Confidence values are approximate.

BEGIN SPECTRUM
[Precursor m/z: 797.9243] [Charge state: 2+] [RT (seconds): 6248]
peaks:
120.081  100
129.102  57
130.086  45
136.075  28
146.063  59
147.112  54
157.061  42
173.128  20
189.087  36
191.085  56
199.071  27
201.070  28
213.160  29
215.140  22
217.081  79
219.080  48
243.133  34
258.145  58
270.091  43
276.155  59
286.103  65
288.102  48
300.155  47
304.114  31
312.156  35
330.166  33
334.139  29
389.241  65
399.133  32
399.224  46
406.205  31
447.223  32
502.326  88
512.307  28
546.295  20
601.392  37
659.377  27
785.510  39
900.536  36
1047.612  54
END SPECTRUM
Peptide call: MSSELFDALVILEK, very strong, 99%
Modified residues: none | Monoisotopic mass: 1593.8324 Da | Mass error: +1.0 ppm | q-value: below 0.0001 | From protein: Transcription termination/antitermination protein NusA (nusA, A0A0B6AQV5) | Measured neutral mass: 1593.834 Da | Residues whose order the peaks leave open: M1-S2, S3-L5, A8-L9
Peak annotations: y_1+ = 147.112, y_2+ = 276.155, y_3+ = 389.241, y_4+ = 502.326, y_5+ = 601.392, y_7+ = 785.510, y_8+ = 900.536, y_9+ = 1047.612, b_2+ = 219.080, y_1-H2O+ = 129.102, y_1-NH3+ = 130.086, y_2-H2O+ = 258.145, b_2-H2O+ = 201.070, b_3-H2O+ = 288.102, a_2+ = 191.085, int SE-CO = 189.087, int SE-H2O = 199.071, int LV = 213.160, int EL-CO = 215.140, int SE = 217.081, int EL = 243.133, int SSE-H2O = 286.103, int DAL = 300.155, int SSE = 304.114, int SEL-H2O = 312.156, int SEL = 330.166, int FDA = 334.139, int DALV = 399.224, int LFDA = 447.223, imm(F) = 120.081

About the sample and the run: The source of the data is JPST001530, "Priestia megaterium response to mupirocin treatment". Derived from Priestia megaterium NBRC 15308 = ATCC 14581. Sample conditions: strain: NBRC 15308 (ATCC 14581). Digest: trypsin. Instrument for these spectra: Q Exactive.